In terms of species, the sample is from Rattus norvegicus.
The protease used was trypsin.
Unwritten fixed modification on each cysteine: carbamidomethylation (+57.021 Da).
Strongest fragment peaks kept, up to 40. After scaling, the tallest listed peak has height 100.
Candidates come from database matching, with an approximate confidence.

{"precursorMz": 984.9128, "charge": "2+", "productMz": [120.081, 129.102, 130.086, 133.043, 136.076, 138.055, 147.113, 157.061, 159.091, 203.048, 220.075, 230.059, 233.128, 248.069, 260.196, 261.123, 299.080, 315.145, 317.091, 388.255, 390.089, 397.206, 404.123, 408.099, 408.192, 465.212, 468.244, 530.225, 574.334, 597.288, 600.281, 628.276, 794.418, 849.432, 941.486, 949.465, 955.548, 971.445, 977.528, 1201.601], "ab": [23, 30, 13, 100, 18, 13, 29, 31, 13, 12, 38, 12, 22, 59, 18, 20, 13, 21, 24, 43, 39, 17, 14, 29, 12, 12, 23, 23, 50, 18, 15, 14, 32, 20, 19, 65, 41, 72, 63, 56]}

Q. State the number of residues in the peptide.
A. The peptide is 17 residues long.

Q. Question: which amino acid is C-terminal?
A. K, that is, lysine.

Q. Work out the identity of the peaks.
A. 147.113 (y1+ +K); 260.196 (y2+ +L); 388.255 (y4+ +GA); 574.334 (y5+ +W); 794.418 (y7+ +GY); 941.486 (y8+ +F); 1201.601 (y10+ +PY); 248.069 (b2+ +CS); 408.099 (b3+ +C); 129.102 (y1-H2O+); 130.086 (y1-NH3+); 230.059 (b2-H2O+); 390.089 (b3-H2O+); 133.043 (a1+); 220.075 (a2+); 233.128 (internal-PY-CO); 261.123 (internal-PY); 315.145 (internal-WGA); 408.192 (internal-PYF); 465.212 (internal-PYFG); 628.276 (internal-PYFGY); 120.081 (imm F); 136.076 (imm Y); 159.091 (imm W)

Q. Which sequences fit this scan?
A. CSCSSGEPYFGYWGALK - 0.99

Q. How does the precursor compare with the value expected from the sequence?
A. Using the theoretical m/z of 984.9164, one obtains an error of -3.6 ppm.

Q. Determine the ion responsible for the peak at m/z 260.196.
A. m/z 260.196, ion y2+, the last 2 residues (LK), charge 1+.

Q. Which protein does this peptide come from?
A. Inhibitor of carbonic anhydrase (Inhca, A0ABK0LXQ3), residues 304 to 320; it is shared, with other genes numbering 1.

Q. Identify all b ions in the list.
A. b2 and b3.